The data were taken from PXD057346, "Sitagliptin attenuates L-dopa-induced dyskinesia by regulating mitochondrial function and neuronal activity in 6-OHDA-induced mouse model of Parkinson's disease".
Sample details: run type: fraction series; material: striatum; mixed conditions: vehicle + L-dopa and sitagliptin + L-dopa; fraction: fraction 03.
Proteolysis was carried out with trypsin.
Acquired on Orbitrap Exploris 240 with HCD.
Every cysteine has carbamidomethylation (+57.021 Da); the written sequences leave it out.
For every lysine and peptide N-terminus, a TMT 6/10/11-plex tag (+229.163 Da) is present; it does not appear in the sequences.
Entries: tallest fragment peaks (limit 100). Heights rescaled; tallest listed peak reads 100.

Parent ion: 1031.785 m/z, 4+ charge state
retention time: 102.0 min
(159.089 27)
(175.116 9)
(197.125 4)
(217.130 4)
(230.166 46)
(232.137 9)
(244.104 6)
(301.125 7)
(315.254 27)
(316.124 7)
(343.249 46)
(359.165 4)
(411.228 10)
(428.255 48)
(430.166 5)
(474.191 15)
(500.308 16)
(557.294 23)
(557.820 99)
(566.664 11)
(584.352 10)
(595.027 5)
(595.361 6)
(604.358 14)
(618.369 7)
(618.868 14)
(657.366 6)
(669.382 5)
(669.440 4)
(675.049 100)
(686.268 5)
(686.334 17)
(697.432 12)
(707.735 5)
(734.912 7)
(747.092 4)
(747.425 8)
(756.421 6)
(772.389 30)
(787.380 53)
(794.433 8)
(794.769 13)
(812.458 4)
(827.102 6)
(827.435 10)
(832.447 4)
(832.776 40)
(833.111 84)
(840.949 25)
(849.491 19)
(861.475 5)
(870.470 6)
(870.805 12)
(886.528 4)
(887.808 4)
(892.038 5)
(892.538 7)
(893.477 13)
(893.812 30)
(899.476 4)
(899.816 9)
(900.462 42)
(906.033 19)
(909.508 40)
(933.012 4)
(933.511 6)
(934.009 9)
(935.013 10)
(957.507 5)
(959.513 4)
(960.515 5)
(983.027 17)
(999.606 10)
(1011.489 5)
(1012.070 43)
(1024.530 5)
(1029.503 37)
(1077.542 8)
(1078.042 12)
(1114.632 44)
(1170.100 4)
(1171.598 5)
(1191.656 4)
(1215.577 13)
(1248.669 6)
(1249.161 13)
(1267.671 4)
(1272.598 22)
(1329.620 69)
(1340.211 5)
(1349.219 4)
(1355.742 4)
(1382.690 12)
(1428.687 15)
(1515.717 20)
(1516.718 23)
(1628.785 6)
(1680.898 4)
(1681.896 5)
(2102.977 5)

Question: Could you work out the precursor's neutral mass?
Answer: 4123.111 Da [(m/z − 1.00728) × 4].

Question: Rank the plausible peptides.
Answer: IPSKDDPKELPDPFNDLSVGGWEITEEPVGR 0.99

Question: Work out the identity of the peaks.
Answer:
m/z 175.12: y(1)+
m/z 232.14: y(2)+
m/z 428.26: y(4)+
m/z 557.29: y(5)+
m/z 686.33: y(6)+
m/z 787.38: y(7)+
m/z 900.46: y(8)+
m/z 1029.50: y(9)+
m/z 1215.58: y(10)+
m/z 1272.60: y(11)+
m/z 1329.62: y(12)+
m/z 1428.69: y(13)+
m/z 1515.72: y(14)+
m/z 343.25: b(1)+
m/z 999.61: b(5)+
m/z 500.31: b(5)++
m/z 1114.63: b(6)+
m/z 557.82: b(6)++
m/z 849.49: b(9)++
m/z 566.66: b(9)+++
m/z 906.03: b(10)++
m/z 604.36: b(10)+++
m/z 1012.07: b(12)++
m/z 675.05: b(12)+++
m/z 756.42: b(14)+++
m/z 794.43: b(15)+++
m/z 1248.67: b(16)++
m/z 832.78: b(16)+++
m/z 870.47: b(17)+++
m/z 899.48: b(18)+++
m/z 411.23: y(4)-NH3+
m/z 1011.49: y(9)-H2O+
m/z 1340.21: b(18)-NH3++
m/z 315.25: a(1)+
m/z 197.13: internal PV
m/z 244.10: internal GW
m/z 301.13: internal GGW
m/z 316.12: internal WE
m/z 359.17: internal PFN
m/z 430.17: internal GGWE
m/z 474.19: internal DPFN
m/z 584.35: internal PKE
m/z 657.37: internal PSKD
m/z 686.27: internal PDPFND
m/z 697.43: internal PKEL
m/z 772.39: internal PSKDD
m/z 909.51: internal PKELPD
m/z 159.09: imm. W
m/z 230.17: cleaved tag
m/z 794.77: b(15)+++ 13C
m/z 833.11: b(16)+++ 13C
m/z 870.81: b(17)+++ 13C
m/z 899.82: b(18)+++ 13C
m/z 1249.16: b(16)++ 13C
m/z 1516.72: y(14)+ 13C

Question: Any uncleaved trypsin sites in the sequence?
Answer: 2, located after K4 and K8.

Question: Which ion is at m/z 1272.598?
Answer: The peak at m/z 1272.598 comes from y(11)+, that is, the last 11 residues (GWEITEEPVGR), charge 1+.

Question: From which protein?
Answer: Tectonin beta-propeller repeat-containing protein 1 (Tecpr1, Q80VP0), residues 178 to 208.